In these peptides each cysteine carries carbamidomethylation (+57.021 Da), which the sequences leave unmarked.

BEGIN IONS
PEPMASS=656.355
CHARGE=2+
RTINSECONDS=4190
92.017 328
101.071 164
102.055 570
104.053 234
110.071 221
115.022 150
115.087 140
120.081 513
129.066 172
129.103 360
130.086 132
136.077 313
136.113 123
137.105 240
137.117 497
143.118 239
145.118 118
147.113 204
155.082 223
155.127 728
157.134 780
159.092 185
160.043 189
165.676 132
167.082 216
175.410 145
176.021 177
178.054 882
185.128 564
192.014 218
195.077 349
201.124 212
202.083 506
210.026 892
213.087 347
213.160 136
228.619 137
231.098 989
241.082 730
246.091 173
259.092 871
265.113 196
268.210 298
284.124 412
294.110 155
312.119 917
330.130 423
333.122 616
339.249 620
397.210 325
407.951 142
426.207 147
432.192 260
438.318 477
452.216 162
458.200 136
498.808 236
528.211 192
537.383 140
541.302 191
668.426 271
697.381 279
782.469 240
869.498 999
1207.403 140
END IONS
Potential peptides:
1. EEAISNMVVALK(+8.01) [99%]
Modified residues: a heavy SILAC label on K12; Calculated monoisotopic mass: 1310.6995 Da
Interpreted peaks: 155.127 y1; 268.210 y2; 339.249 y3; 438.318 y4; 537.383 y5; 668.426 y6; 782.469 y7; 869.498 y8; 259.092 b2; 330.130 b3; 137.117 y1-H2O; 241.082 b2-H2O; 312.119 b3-H2O; 102.055 a1; 231.098 a2; 333.122 int. SNM; 432.192 int. SNMV; 104.053 imm(M)

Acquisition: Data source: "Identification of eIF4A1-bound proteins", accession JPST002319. Sample origin: Homo sapiens. Conditions of this sample: strain: HEK293; material: cells; extract: streptavidin pulldown; silac mix: light naive cells vs heavy SBP-tagged eIF4A1-expressing cells. Protease for the digest: trypsin. Acquisition was done on Q Exactive.